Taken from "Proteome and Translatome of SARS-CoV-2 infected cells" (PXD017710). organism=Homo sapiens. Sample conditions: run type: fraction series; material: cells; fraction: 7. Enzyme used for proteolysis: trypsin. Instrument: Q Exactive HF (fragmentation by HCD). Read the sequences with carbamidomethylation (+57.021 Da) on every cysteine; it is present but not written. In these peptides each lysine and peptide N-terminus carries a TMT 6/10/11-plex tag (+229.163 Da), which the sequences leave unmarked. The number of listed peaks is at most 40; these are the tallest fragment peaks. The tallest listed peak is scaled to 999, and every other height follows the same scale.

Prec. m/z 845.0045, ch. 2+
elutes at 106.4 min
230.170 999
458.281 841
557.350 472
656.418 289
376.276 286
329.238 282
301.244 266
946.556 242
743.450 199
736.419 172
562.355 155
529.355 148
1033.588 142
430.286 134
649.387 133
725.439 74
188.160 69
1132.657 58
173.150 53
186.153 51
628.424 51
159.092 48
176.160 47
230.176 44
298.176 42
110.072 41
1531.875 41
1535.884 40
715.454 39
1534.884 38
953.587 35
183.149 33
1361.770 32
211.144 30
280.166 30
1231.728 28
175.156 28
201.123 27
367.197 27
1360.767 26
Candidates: {"VEVVSPLSSWK": "99%"}
Molecular formula: C73[13C]8H131N15[15N]2O21; Calculated mass: 1687.9915 Da; Error: +1.8 ppm; Cleavages seen: 9 of 10; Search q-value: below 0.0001; Source protein: GPI-anchor transamidase component PIGU (PIGU, Q9H490); Residues: 32-42; Species: Homo sapiens; Measured neutral mass: 1687.994 Da; Residues whose order the peaks leave open: P6-L7
Assignments: 159.092: imm W; 183.149: PL-CO internal; 201.123: LS internal; 211.144: PL internal; 230.170: whole tag; 280.166: SPL-H2O internal; 298.176: SPL internal; 301.244: a1+; 329.238: b1+; 376.276: y1+; 430.286: a2+; 458.281: b2+; 529.355: a3+; 557.350: b3+; 562.355: y2+; 628.424: a4+; 649.387: y3+; 656.418: b4+; 715.454: a5+; 725.439: b5-H2O+; 736.419: y4+; 743.450: b5+; 946.556: y6+; 953.587: b7+; 1033.588: y7+; 1132.657: y8+; 1231.728: y9+; 1360.767: y10+; 1361.770: y10+ 13C